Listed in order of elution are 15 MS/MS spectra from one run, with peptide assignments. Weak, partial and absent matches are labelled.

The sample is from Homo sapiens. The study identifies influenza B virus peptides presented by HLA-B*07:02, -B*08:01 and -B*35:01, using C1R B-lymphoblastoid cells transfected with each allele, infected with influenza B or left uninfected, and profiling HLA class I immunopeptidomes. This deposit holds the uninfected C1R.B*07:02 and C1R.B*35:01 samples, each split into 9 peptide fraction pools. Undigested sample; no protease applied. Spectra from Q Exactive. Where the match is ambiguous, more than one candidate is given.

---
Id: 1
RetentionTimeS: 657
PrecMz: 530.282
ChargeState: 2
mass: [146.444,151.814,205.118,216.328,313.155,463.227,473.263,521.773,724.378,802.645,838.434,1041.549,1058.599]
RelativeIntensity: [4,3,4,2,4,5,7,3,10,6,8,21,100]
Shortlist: unknown

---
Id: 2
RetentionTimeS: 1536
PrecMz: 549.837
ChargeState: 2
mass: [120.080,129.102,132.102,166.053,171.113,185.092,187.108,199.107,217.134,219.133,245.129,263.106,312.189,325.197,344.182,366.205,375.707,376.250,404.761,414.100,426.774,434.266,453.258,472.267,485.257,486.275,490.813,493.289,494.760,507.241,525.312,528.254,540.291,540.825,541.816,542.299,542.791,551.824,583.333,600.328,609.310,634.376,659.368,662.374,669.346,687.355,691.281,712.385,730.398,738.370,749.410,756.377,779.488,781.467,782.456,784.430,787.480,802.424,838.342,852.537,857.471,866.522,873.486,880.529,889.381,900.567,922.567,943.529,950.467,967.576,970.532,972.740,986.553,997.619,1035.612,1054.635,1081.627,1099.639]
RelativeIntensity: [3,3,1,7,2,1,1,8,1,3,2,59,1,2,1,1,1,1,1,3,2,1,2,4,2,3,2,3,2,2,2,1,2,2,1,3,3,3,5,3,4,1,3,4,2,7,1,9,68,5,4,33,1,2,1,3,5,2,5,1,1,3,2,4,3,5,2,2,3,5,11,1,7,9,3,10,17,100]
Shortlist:
  TPIKRGQVSL (confidence 75%)
Marked peaks: y1 132.10, a2 171.11, b2 199.11, y2 219.13, b3 312.19, prec-H2O^2 540.83, b7 781.47, y7 787.48, a8 852.54, b8 880.53, y8 900.57, b9 967.58, y9 997.62

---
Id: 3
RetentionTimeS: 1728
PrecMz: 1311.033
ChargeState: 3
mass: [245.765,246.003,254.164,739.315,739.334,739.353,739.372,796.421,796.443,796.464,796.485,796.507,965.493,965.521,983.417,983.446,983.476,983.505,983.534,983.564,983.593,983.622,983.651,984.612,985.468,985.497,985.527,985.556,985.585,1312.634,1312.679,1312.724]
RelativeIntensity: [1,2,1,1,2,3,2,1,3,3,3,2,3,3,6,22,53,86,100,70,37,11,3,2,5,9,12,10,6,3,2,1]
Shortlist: not identified

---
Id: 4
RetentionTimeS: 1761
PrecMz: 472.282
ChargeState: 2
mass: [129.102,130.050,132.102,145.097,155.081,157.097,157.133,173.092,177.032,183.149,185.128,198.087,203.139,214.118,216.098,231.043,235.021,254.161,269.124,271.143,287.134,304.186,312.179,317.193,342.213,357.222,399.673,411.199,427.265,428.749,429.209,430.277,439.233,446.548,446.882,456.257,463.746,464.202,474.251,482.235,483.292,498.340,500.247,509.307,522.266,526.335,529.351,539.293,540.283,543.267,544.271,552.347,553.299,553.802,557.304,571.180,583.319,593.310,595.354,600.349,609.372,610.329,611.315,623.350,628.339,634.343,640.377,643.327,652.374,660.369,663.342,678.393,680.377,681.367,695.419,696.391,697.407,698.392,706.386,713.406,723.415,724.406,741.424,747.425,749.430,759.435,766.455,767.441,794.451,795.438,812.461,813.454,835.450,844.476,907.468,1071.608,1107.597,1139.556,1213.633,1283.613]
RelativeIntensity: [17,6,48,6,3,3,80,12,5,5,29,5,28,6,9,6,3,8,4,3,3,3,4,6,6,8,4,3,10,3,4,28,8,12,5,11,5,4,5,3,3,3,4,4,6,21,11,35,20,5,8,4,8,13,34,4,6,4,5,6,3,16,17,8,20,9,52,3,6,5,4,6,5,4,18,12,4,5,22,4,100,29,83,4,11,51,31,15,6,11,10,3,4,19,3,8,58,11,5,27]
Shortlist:
  AIKNVNTAL (confidence 95%)
Elemental formula: C41H74N12O13
Marked peaks: y1 132.10, internal TA-CO 145.10, internal TA-H2O 155.08, a2 157.13, internal TA 173.09, b2 185.13, internal NT-H2O 198.09, y2 203.14, internal NV 214.12, internal NT 216.10, internal NTA-H2O 269.12, internal NTA 287.13, y3 304.19, b6-NH3^2 312.18, internal KNV 342.21, b4 427.27, internal NVNT 429.21, internal KNVN 456.26, a5 498.34, b5-NH3 509.31, b5 526.34, b6-NH3 623.35, b6 640.38, b7-H2O 723.42, b7 741.42, y7 759.44, b8-H2O 794.45, b8-NH3 795.44, b8 812.46

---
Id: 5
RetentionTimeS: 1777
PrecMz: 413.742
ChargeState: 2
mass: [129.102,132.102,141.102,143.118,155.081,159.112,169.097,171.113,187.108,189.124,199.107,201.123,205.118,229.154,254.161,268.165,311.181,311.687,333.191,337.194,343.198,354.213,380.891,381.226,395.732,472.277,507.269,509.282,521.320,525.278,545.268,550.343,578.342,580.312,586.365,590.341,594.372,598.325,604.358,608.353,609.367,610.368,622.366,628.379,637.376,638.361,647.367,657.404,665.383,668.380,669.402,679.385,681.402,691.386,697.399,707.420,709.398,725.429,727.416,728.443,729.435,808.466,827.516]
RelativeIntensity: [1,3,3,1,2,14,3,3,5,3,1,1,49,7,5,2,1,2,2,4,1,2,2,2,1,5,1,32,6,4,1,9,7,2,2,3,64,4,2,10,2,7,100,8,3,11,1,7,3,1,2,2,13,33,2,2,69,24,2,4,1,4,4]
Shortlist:
  TPRPGISV (confidence 95%)
Elemental formula: C36H63N11O11
Marked peaks: internal PG 155.08, a2 171.11, y2-H2O 187.11, b2 199.11, internal IS 201.12, y2 205.12, internal PR 254.16, internal PGI 268.17, internal RPG 311.18, b6^2 311.69, b3-H2O 337.19, y7-H2O^2 354.21, y5 472.28, b5 509.28, internal PRPGI 521.32, a6 594.37, b6-H2O 604.36, internal PRPGIS 608.35, y6-H2O 610.37, b6 622.37, y6 628.38, a7 681.40, b7-H2O 691.39, y7-H2O 707.42, b7 709.40, y7 725.43

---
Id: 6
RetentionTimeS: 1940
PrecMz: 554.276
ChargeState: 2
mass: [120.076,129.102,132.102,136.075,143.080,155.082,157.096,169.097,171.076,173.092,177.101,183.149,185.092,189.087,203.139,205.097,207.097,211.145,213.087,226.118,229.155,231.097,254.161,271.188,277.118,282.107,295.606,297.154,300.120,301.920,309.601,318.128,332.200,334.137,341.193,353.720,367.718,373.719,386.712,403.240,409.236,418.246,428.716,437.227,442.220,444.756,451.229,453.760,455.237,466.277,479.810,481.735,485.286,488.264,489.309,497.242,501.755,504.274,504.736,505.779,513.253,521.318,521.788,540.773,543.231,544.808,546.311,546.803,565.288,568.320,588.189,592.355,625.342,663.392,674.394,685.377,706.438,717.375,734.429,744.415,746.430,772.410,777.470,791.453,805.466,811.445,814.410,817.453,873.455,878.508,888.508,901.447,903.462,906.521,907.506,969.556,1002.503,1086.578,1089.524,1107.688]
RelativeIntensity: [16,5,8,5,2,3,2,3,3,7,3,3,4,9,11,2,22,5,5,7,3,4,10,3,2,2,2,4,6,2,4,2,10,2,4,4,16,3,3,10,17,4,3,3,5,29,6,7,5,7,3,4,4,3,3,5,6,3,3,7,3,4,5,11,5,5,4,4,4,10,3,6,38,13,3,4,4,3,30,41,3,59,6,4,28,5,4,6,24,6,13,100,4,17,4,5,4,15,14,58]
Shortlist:
  SPRNLGFETS (confidence 98%)
Elemental formula: C47H74N14O17
Marked peaks: a2 157.10, b2 185.09, y2-H2O 189.09, y2 207.10, y3-H2O 318.13, internal GFE 334.14, b3 341.19, b7^2 386.71, b4-H2O 437.23, b8-H2O^2 442.22, b8^2 451.23, b4 455.24, b9^2 501.76, b5 568.32, b6 625.34, internal PRNLGF 685.38, a7 744.42, b7 772.41, a8 873.46, b8 901.45, b9 1002.50

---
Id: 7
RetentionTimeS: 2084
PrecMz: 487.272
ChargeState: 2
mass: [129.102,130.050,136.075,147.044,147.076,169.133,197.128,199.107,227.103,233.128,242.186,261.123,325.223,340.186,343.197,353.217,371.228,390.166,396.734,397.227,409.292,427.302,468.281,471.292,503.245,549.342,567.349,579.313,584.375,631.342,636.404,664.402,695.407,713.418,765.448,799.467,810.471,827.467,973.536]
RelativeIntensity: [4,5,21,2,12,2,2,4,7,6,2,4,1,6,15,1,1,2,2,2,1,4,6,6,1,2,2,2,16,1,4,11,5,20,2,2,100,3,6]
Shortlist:
  YPELKPVQ (confidence 98%)
Elemental formula: C46H72N10O13
Marked peaks: y1-NH3 130.05, Imm-Y 136.08, y1 147.08, internal PV-CO 169.13, internal PV 197.13, internal PE-CO 199.11, internal PE 227.10, a2 233.13, internal LK 242.19, b2 261.12, internal KPV 325.22, internal PEL 340.19, y3 343.20, internal ELK-H2O 353.22, internal ELK 371.23, b3 390.17, y7-H2O^2 396.73, y7-NH3^2 397.23, internal PELK 468.28, y4 471.29, b4 503.25, y5-NH3 567.35, y5 584.38, b5 631.34, internal PELKPV 664.40, y6-H2O 695.41, y6 713.42, a7 799.47, y7 810.47, b7 827.47, prec 973.54

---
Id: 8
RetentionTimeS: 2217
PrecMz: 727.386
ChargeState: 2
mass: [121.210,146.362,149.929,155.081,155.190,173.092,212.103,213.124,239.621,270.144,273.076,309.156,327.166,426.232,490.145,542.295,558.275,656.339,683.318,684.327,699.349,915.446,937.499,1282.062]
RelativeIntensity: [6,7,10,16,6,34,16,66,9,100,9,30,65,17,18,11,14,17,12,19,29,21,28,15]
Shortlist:
  ADKNISSAQIVGPGP (confidence 90%)
Elemental formula: C62H104N18O22
Marked peaks: y2-H2O 155.08, y2 173.09, internal GPG 212.10, y3 270.14, y4-H2O 309.16, y4 327.17, y5 426.23, b5 542.30, b9 915.45

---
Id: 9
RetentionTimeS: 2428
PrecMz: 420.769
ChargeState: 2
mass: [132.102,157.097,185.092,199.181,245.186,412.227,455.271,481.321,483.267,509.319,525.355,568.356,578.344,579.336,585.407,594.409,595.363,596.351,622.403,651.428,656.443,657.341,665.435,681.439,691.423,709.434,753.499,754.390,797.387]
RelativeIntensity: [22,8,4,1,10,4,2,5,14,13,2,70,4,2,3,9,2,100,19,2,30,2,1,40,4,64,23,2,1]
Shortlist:
  SPARALLL (confidence 98%)
Elemental formula: C38H69N11O10
Marked peaks: y1 132.10, a2 157.10, b2 185.09, y2 245.19, b4 412.23, a5 455.27, b5 483.27, internal PARAL 509.32, a6 568.36, b6-H2O 578.34, y5 585.41, b6 596.35, internal PARALL 622.40, y6 656.44, a7 681.44, b7-H2O 691.42, b7 709.43, y7 753.50

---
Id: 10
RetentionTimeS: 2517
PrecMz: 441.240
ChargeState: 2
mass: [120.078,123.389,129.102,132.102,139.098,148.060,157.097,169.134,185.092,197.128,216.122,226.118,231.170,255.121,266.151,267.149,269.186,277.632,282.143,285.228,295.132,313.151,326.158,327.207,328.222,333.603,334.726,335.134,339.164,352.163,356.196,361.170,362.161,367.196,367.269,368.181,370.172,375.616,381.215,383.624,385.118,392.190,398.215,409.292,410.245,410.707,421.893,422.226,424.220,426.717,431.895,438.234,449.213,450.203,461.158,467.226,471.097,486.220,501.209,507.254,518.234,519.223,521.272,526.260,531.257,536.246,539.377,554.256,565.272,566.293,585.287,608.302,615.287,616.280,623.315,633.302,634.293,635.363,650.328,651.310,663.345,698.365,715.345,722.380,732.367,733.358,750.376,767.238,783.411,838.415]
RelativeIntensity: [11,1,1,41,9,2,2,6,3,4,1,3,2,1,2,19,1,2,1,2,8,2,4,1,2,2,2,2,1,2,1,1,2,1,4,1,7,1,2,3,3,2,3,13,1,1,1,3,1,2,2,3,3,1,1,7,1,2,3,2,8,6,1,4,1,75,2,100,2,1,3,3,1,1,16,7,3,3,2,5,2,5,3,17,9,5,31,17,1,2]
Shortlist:
  SPQGPSPVL (confidence 98%)
Elemental formula: C39H64N10O13
Marked peaks: y1 132.10, a2 157.10, internal PV-CO 169.13, b2 185.09, internal PV 197.13, internal PQ 226.12, y2 231.17, internal PSP 282.14, b3 313.15, y3 328.22, internal GPSP 339.16, b4-H2O 352.16, b4 370.17, internal PSPV 381.22, b5-H2O 449.21, b5-NH3 450.20, b5 467.23, a6 526.26, b6-H2O 536.25, b6 554.26, a7 623.32, b7-H2O 633.30, b7 651.31, a8 722.38, b8-H2O 732.37, b8-NH3 733.36, b8 750.38

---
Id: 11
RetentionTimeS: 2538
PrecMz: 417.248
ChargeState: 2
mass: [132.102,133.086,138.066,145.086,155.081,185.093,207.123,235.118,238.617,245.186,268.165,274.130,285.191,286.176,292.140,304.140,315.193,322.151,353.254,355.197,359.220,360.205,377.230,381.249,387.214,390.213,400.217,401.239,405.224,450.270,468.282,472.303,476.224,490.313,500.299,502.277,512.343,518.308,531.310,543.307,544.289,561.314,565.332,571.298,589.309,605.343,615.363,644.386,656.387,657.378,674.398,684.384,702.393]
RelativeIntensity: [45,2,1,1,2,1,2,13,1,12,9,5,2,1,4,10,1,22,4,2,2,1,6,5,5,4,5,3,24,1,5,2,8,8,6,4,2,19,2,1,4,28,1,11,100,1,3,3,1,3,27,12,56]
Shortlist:
  SPHPGLLL (confidence 90%)
Elemental formula: C39H64N10O10
Marked peaks: y1 132.10, internal PG 155.08, b2 185.09, internal PH-CO 207.12, internal PH 235.12, b5^2 238.62, y2 245.19, internal PGL 268.17, internal HPG 292.14, b3-H2O 304.14, b3 322.15, internal PGLL 381.25, internal HPGL 405.22, b5 476.22, internal PHPGL 502.28, y5 512.34, a6 561.31, b6-H2O 571.30, b6 589.31, internal PHPGLL 615.36, a7 674.40, b7-H2O 684.38, b7 702.39

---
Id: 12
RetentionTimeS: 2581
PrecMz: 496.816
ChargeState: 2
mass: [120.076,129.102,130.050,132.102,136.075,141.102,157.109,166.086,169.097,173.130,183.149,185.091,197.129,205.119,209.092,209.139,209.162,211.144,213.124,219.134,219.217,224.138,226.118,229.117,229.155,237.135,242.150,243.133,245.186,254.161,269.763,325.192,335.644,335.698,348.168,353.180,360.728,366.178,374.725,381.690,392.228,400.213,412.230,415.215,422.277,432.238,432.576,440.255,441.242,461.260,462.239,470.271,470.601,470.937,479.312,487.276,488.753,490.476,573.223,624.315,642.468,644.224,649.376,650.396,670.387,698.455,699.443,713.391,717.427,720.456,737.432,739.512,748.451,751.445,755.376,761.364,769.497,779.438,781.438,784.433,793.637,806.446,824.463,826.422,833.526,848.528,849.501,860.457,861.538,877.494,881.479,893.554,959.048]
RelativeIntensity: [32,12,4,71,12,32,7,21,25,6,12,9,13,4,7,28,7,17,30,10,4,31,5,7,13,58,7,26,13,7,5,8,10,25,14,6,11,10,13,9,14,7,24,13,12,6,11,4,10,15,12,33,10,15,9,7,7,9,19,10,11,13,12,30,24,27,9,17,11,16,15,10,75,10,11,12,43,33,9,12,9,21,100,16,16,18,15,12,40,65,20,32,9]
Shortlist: not identified

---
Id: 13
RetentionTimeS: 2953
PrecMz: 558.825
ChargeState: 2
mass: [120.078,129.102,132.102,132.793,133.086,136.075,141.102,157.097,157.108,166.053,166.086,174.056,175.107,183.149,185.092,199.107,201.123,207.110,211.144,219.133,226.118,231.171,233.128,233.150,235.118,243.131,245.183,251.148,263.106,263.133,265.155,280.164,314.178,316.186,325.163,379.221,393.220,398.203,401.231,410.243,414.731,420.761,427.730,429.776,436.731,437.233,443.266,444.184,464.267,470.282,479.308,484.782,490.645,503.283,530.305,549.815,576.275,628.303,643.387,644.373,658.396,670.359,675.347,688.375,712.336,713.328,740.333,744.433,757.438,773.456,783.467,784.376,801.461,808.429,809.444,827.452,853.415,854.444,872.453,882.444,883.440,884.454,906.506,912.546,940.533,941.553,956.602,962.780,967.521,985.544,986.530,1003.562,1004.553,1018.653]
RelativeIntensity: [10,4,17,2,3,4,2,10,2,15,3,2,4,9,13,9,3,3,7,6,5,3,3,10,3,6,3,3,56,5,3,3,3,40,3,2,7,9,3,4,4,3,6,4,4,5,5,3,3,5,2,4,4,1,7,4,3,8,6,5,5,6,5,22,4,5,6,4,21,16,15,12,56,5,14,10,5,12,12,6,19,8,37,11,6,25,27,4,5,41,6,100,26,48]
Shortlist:
  LPYRLGTPSL (confidence 95%)
Elemental formula: C52H85N13O14
Marked peaks: y1 132.10, Imm-Y 136.08, a2 183.15, y2-H2O 201.12, b2 211.14, y2 219.13, y3 316.19, b7^2 401.23, b4 530.31, prec-H2O^2 549.82, b5 643.39, internal PYRLGT 688.38, b7-H2O 783.47, b7 801.46, y8 906.51, b9-H2O 967.52, b9 985.54, y9-NH3 986.53, y9 1003.56

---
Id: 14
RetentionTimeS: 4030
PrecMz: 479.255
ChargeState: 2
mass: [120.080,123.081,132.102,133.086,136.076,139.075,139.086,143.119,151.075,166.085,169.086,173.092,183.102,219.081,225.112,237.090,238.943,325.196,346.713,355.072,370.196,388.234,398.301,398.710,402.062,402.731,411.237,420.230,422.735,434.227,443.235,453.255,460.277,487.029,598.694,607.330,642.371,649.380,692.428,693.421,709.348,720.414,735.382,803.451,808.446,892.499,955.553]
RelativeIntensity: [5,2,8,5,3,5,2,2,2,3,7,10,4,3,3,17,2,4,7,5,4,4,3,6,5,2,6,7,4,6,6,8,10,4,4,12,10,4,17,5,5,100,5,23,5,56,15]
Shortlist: no reliable match

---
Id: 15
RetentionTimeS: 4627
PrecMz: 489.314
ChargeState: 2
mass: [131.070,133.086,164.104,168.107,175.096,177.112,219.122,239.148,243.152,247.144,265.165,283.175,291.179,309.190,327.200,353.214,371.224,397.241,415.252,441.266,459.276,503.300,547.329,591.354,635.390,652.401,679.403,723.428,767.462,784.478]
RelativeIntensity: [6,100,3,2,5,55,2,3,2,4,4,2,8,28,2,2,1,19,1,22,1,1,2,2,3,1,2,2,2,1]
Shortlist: no confident match